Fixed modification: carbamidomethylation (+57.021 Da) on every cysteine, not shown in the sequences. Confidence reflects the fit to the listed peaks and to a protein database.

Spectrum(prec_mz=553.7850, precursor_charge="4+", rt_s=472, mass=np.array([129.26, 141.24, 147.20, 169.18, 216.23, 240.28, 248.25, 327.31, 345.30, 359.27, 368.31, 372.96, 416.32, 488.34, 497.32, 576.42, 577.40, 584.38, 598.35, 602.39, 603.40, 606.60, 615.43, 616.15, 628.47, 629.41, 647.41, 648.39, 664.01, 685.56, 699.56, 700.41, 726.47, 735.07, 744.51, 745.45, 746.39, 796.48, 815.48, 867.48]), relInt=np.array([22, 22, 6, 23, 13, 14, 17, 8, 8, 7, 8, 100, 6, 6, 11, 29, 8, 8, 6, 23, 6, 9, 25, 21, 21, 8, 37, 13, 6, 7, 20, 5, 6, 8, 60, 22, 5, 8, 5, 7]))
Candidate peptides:
1. SKEAGEPTKTEAPAAPAAQETK (almost certain)
Formula: C93H154N26O36
Theoretical neutral mass: 2211.1019 Da
Precursor error: +4.1 ppm
Explained intensity: 73%
Bonds covered: 12 of 21
From protein: Brain abundant membrane attached signal protein 1 (BASP1, A0A8D0PSH7)
Species: Sus scrofa
Observed mass: 2211.111 Da
Identified fragments: y7++ (372.96) | y7 (744.51) | y6 (647.41) | y5 (576.42) | b12++ (615.43) | b6 (602.39) | y1-H2O (129.26) | y7 13C (745.45) | b14++ or b7 (699.56) | y2 (248.25) | b2 (216.23) | y6 13C (648.39) | b12-H2O++ (606.60) | b6-H2O (584.38) | b15++ (735.07) | y5 13C (577.40) | b3-H2O (327.31) | b3 (345.30) | y3-H2O (359.27) | b6 13C (603.40) | y1 (147.20) | b13++ (664.01) | b4 (416.32) | y4-NH3 (488.34) | y8 (815.48)

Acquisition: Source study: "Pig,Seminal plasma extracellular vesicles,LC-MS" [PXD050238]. Species of origin: Sus scrofa domesticus. The sample: strain: Yorkshire; material: seminal plasma extracellular vesicles; extract: ultracentrifugation-isolated vesicles, urea lysis, FASP trypsin digest. Digestion was done with trypsin. MS instrument: Orbitrap Fusion | fragmentation: HCD. The fragment scans are low resolution (about ±0.5 m/z).